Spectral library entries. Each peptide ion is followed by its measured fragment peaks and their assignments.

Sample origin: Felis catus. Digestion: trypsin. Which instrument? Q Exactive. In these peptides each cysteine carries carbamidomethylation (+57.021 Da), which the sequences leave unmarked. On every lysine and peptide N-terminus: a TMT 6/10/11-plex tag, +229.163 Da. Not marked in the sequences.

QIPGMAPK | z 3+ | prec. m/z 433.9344
102.055 2
104.053 32 imm(M)
110.072 9
120.081 12
136.076 2
141.102 2
155.082 9 PG internal
173.150 2
175.090 2
175.119 3
175.156 3
176.160 5
186.154 2
188.159 4
222.163 3
229.167 2
230.170 50 intact tag
236.667 2
237.168 51 y2^2+
247.197 3
248.181 11
272.192 2
272.688 2 y3^2+
284.687 2
286.122 3 PGM internal
315.202 2
316.201 2
316.232 1
317.202 2
318.213 2
330.234 13 a1
330.270 1
343.255 1
357.224 2
358.229 64 b1
375.273 4
376.276 71 y1
377.238 3
384.760 4
386.263 2
397.752 2
398.758 5
443.318 13 a2
449.280 2
462.273 2
463.280 4
470.313 3
471.313 59 b2
473.329 100 y2
489.362 2
544.367 8 y3
548.322 4
568.367 3 b3
597.392 4 a4
624.384 4
625.388 82 b4
680.429 2
707.461 2
708.469 3
709.468 4
728.433 14 a5
732.424 2 y5
756.428 21 b5
827.465 2 b6
Conf.: 0.99

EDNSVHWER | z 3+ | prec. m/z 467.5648
102.055 2 imm(E)
110.072 100 imm(H)
112.087 4 imm(R-NH3)
115.087 2
116.071 5
157.061 2
158.093 5 y1-NH3
159.092 10 imm(W)
159.112 2
166.061 2
170.061 2
175.119 41 y1
188.160 3
216.102 2
230.171 20 intact tag
237.135 2 VH internal
248.182 2
269.124 2
287.135 3 y2-NH3
288.135 2 WE-CO internal
296.151 9 HW-CO internal
297.642 2
304.162 11 y2
306.121 2
314.154 26 y4^2+
316.130 4 WE internal
324.144 11 HW internal
329.156 4
331.219 3 a1
359.213 8 b1
376.278 6
402.256 4
435.177 3
446.245 4 a2
455.201 2
456.189 3
456.234 3
461.891 2 prec-NH3^3+
473.210 4 y3-NH3
474.241 34 b2
489.361 2
490.242 45 y3
559.334 2
560.286 5 a3
571.258 2 b3-NH3
587.285 2
588.283 34 b3
610.274 5 y4-NH3
627.301 42 y4
647.320 22 a4
657.304 11 b4-H2O
674.311 2
675.316 37 b4
705.438 2
726.366 4 y5
729.366 3
746.388 9 a5
756.372 2 b5-H2O
757.366 2
774.383 10 b5
775.371 2
776.474 10
780.487 3
813.403 2 y6
Conf.: 0.99

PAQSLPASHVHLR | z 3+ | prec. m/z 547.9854
101.072 9 imm(Q)
110.072 69 imm(H)
136.076 16
141.102 14 PA-CO internal
150.118 11
169.097 12 PA internal
175.119 28 y1
183.113 11
184.097 22
197.104 7 SH-CO internal
209.140 7 HV-CO internal
225.099 10 SH internal
229.119 9
230.170 67 intact tag
237.136 9 HV internal
247.129 9
248.182 7
251.151 10 HL internal
256.130 6 PAS internal
288.203 8 y2
298.174 15 SLP internal
331.198 14 y5^2+
343.256 6
344.214 15
365.192 6
370.266 9 a2
374.715 9 y6^2+
376.276 13
393.188 9 PASH internal
398.261 41 b2
408.236 16 y3-NH3
410.236 8 y7^2+
415.287 20
425.262 30 y3
447.312 8
458.760 24 y8^2+
479.282 7
492.258 8 PASHV internal
498.323 7 a3
507.278 21
524.332 30 y4
526.319 68 b3
576.352 7
585.357 26 a4
595.342 33 b4-H2O
613.351 100 b4
635.338 17
661.389 16 y5
698.438 18 a5
708.420 7 b5-H2O
726.437 36 b5
742.407 7
748.423 30 y6
751.396 11
764.382 14
789.403 8
817.405 9
819.459 23 y7
834.432 7
852.443 11
899.502 9
916.511 80 y8
936.526 11
938.526 10
Conf.: 0.99

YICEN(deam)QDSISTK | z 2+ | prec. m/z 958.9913
136.076 1 imm(Y)
173.150 4
175.157 6
186.153 5
188.160 9
229.167 4
230.171 100 intact tag
244.094 1 N(deam)Q internal
248.182 1
365.239 23 a1
376.276 25 y1
392.237 3
393.234 56 b1
477.325 15 y2
505.319 1
506.319 24 b2
546.349 1 y3-H2O
564.356 33 y3
575.342 2
638.355 1 a3
639.345 2
666.351 7 b3
667.339 6
677.443 6 y4
746.467 2 y5-H2O
764.473 28 y5
767.397 5 a4
768.386 3
795.393 11 b4
796.376 8
813.405 6
879.499 11 y6
910.420 28 b5
912.996 1
927.460 1
936.481 2
940.991 1
949.985 9 prec-H2O^2+
989.544 3 y7-H2O
990.532 3 y7-NH3
1007.557 17 y7
1038.478 6 b6
1121.599 3
1122.592 8 y8
1152.519 3
1153.508 19 b7
1212.550 1 a8
1222.527 2 b8-H2O
1240.539 7 b8
1250.638 2
1251.632 3 y9
1325.625 2 a9
1335.609 2 b9-H2O
1353.622 6 b9
1410.676 2
1411.669 8 y10
1440.659 2 b10
1523.726 1
1524.743 6 y11
1687.808 1
1758.837 4
1759.854 5
1762.851 3
Conf.: 0.99

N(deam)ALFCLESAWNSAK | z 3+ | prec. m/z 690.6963
102.055 7 imm(E)
104.054 9
110.072 19
120.081 77 imm(F)
132.081 17
133.043 31 imm(C(cam))
136.076 22
159.092 100 imm(W)
170.060 9
186.150 10
187.087 9
199.071 9
214.144 9
230.170 61 intact tag
243.135 10 LE internal
244.094 17
248.181 76
284.103 9
301.689 8
312.155 12
328.188 12
338.697 7
343.255 13
345.198 46 b1
347.210 7
373.208 11
376.276 73 y1
416.233 13 b2
418.714 10
447.313 43 y2
457.228 8
471.313 11
473.330 12
505.316 6
528.333 9
529.320 41 b3
534.346 51 y3
571.363 8
591.334 7
602.371 16
631.361 17 y4-NH3
634.381 11
648.388 62 y4
675.390 9
676.387 48 b4
685.413 16
703.414 7
723.417 7
745.409 23
765.421 14
808.427 10 a5
817.436 9 y5-NH3
824.471 13
834.467 24 y5
835.458 12
836.424 50 b5
949.516 18
950.489 9
986.507 7
992.520 7
1078.544 13 b7
1147.556 9 b8-H2O
1165.563 9
1236.618 10 b9
Conf.: 0.99